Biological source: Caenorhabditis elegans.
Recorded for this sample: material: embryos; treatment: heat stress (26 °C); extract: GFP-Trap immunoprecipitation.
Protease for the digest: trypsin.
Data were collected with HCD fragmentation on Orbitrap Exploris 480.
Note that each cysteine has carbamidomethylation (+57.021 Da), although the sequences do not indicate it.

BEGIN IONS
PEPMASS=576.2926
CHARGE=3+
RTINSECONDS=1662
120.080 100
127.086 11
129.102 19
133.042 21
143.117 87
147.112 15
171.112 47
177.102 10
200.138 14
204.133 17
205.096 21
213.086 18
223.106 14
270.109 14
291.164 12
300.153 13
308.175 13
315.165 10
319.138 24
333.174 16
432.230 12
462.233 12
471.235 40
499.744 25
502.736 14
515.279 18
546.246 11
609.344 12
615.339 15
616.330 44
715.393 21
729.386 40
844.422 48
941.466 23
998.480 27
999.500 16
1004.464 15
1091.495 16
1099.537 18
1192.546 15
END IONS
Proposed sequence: GLEAASVTGPDGGPVQGSK
Confidence: 0.99
Other contenders: n/a
PTMs: none
Elemental formula: C72H119N21O28
Calculated monoisotopic mass: 1725.8533 Da
Mass error: +1.5 ppm
Matched intensity: 52%
From protein: CSD domain-containing protein (cey-1, O62213)
Residues whose order the peaks leave open: G1-L2, A4-V7, P14-Q16, G17-S18
Marked peaks:
129.102	y1-H2O
143.117	a2
147.112	y1
171.112	b2
213.086	internal PD
270.109	internal GPD
291.164	y3
300.153	b3
308.175	y6²⁺
462.233	y10-H2O²⁺
471.235	y10²⁺
499.744	y11²⁺
615.339	y6
729.386	b8
844.422	y9
941.466	y10
998.480	b11
1099.537	y12